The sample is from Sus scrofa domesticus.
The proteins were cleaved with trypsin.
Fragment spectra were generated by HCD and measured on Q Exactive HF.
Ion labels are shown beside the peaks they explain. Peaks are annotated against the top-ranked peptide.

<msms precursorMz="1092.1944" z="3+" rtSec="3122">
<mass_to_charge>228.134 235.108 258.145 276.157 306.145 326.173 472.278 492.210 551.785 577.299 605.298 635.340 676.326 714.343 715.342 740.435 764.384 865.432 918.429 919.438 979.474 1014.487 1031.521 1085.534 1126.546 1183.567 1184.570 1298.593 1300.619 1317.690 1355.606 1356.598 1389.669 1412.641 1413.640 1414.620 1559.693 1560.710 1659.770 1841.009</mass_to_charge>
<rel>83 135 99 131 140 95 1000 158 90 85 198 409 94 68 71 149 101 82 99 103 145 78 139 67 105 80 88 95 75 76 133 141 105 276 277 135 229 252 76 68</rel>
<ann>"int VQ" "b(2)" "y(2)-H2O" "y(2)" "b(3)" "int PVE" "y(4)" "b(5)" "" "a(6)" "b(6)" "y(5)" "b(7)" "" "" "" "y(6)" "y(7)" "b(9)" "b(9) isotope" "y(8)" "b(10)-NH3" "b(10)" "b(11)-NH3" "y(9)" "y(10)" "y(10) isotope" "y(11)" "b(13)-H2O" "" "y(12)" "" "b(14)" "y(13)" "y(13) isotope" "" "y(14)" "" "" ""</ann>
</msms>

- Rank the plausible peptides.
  {"AYAADIANQLATDAVQVFGGN[+0.9840]GFNTEYPVEK": "98%"}

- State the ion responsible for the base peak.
  The ion y(4) accounts for m/z 472.278: the last 4 residues (PVEK), charge 1+.

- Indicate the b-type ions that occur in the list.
  b2, b3, b5, b6, b7, b9, b10 and b14.

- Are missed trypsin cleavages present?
  No site was missed.

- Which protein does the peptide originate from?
  Medium-chain specific acyl-CoA dehydrogenase, mitochondrial (ACADM, P41367), residues 359 to 389; number of other genes with the same peptide: 6.